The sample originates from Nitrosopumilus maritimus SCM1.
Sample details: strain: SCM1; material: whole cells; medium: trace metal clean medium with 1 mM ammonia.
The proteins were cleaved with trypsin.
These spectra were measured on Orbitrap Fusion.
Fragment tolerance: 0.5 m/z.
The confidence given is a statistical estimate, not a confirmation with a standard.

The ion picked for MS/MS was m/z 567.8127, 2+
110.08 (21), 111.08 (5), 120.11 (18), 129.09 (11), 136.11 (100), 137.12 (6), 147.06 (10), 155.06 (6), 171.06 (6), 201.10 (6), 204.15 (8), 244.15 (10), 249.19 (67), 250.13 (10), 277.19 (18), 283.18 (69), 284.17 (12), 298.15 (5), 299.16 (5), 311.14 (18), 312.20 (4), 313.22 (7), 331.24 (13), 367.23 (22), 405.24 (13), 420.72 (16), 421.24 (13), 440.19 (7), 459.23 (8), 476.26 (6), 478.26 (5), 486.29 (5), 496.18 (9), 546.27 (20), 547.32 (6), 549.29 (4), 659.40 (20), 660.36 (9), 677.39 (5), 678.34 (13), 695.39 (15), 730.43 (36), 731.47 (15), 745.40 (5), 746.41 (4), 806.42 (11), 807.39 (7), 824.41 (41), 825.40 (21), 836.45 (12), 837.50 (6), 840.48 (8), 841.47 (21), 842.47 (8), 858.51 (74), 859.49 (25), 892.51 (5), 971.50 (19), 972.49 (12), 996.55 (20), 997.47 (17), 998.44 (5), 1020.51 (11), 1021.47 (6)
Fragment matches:
147.06 → y1 +K
244.15 → y2 +P
331.24 → y3 +S
546.27 → y5 +SQ
659.40 → y6 +L
730.43 → y7 +A
858.51 → y8 +Q
486.29 → y9++ +I
277.19 → b2 +YI
405.24 → b3 +Q
476.26 → b4 +A
129.09 → y1-H2O
313.22 → y3-H2O
840.48 → y8-H2O
841.47 → y8-NH3
249.19 → a2
971.50 → y9 or b9-NH3
547.32 → y5 isotope
660.36 → y6 isotope
731.47 → y7 isotope
842.47 → y8-NH3 isotope
859.49 → y8 isotope
Potential peptides:
- YIQALSQSPK, probability 0.99
PTMs: none
Theoretical neutral mass: 1133.6081 Da
Precursor error: +2.4 ppm
Bonds covered: 8 of 9
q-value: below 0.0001
Protein match: ParB-like partition protein (Nmar_1331, A9A2I8)
Order not fixed by the main ion series: S6-Q7